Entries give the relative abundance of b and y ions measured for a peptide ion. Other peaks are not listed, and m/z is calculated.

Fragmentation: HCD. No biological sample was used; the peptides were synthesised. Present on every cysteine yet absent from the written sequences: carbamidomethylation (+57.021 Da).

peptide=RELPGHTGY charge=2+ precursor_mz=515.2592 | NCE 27
182.081 13 y1
239.103 7 y2
286.151 3 b2
340.150 27 y3
345.688 63 b6(2+)
396.212 100 b7(2+)
399.235 24 b3
424.722 48 b8(2+)
477.209 6 y4
496.288 3 b4
534.231 2 y5
553.309 28 b5
631.283 18 y6
690.368 52 b6
744.367 2 y7
791.416 2 b7

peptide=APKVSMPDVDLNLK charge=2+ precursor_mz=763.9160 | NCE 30
147.113 12 y1
169.097 25 b2
260.197 9 y2
297.192 44 b3
374.240 16 y3
396.261 64 b4
483.293 17 b5
487.324 24 y4
520.758 3 b10(2+)
602.351 11 y5
614.333 39 b6
634.321 3 b12(2+)
679.871 36 y12(2+)
690.863 1 b13(2+)
701.419 16 y6
711.386 2 b7
728.397 30 y13(2+)
816.446 4 y7
826.413 2 b8
913.499 100 y8
925.481 2 b9
1040.508 8 b10
1044.539 24 y9
1131.571 96 y10
1153.592 5 b11
1230.640 41 y11
1267.635 5 b12
1358.735 14 y12
1380.719 3 b13

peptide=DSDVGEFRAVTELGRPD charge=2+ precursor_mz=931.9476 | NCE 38
203.066 8 b2
231.098 63 y2
318.093 39 b3
387.199 3 y3
417.162 4 b4
444.220 9 y4
474.183 6 b5
557.304 34 y5
603.226 4 b6
630.838 39 y11(2+)
686.347 8 y6
695.360 1 y12(2+)
723.870 5 y13(2+)
773.405 100 y14(2+)
787.394 18 y7
816.902 26 b15(2+)
830.918 4 y15(2+)
865.429 11 b16(2+)
874.434 62 y16(2+)
886.463 13 y8
906.395 6 b8
957.500 27 y9
1076.501 4 b10
1306.591 17 b12
1419.675 3 b13
1476.697 6 b14